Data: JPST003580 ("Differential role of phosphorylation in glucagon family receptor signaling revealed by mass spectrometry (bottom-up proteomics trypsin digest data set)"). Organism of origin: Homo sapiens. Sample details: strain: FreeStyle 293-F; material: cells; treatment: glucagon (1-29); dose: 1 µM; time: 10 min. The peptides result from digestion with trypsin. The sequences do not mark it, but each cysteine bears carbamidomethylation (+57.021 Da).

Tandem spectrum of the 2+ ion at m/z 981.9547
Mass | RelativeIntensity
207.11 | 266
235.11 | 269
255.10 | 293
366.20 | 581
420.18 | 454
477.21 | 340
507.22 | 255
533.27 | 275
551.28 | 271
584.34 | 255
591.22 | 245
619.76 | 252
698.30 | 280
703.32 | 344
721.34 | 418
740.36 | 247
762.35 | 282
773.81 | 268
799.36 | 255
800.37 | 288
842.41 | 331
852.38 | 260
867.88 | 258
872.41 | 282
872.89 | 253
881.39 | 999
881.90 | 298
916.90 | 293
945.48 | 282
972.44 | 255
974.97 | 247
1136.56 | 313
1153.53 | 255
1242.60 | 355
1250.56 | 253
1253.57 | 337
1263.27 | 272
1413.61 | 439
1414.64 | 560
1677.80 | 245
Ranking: no peptide assigned